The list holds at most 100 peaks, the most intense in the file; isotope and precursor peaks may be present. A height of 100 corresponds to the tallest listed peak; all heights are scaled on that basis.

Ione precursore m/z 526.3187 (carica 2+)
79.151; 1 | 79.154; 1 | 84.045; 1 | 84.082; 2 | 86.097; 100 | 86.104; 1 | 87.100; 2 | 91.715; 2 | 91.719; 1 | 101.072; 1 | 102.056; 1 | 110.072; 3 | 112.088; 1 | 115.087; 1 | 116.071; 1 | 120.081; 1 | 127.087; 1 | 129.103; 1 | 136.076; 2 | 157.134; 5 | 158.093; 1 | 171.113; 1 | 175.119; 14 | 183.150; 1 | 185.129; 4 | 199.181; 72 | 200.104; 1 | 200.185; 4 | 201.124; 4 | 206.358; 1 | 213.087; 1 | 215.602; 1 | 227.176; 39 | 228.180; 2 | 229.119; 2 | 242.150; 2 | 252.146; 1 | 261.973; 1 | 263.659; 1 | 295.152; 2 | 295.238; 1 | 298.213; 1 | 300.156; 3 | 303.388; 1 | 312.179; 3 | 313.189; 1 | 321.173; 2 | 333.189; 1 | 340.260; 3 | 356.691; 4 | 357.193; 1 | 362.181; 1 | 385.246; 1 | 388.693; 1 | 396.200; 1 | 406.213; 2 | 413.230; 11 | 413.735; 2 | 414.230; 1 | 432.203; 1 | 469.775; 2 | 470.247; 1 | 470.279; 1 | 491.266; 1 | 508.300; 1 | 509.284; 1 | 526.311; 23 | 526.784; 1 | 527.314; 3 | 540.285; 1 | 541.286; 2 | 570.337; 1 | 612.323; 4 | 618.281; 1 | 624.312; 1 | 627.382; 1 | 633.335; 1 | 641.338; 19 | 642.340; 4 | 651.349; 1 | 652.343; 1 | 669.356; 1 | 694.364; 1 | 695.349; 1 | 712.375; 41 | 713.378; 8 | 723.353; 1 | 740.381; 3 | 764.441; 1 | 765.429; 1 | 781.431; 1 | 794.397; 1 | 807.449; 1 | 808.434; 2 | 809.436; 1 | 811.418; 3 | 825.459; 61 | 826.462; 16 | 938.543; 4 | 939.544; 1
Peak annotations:
86.10 imm(L/I)
87.10 imm(L/I)+i
110.07 imm(H)
112.09 imm(R-NH3)
157.13 internal IA-CO
158.09 y1-NH3
175.12 y1
185.13 internal IA
199.18 a2
200.19 a2+i
201.12 internal DL-CO
227.18 b2
228.18 b2+i
229.12 internal DL
263.66 y4²⁺
295.15 y2-NH3
298.21 internal IIA
300.16 internal IAD
312.18 y2
321.17 y5²⁺
340.26 b3
356.69 y6²⁺
357.19 y6²⁺+i
396.20 y3-NH3
413.23 y3
414.23 y3+i
469.78 y8²⁺
470.28 y8²⁺+i
508.30 y4-H2O
509.28 y4-NH3
624.31 y5-NH3
641.34 y5
642.34 y5+i
694.36 y6-H2O
695.35 y6-NH3
712.38 y6
713.38 y6+i
807.45 y7-H2O
808.43 y7-NH3
809.44 y7-NH3+i
825.46 y7
826.46 y7+i
938.54 y8
939.54 y8+i
Proposed sequence: IIIADLTHR
Confidence: 0.99
Modified residues: none | Mass error: +4.1 ppm | Bond coverage: 8 of 8 | Protein match: Uncharacterized protein (MMJJ_04990, A0A2L1CAL5) | Location: 319-327 | Neutral mass: 1050.623 Da

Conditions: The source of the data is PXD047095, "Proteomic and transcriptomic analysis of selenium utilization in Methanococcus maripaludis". Organism of origin: Methanococcus maripaludis. The proteins had been digested by trypsin. Fragmentation was carried out by HCD, with Q Exactive as the instrument.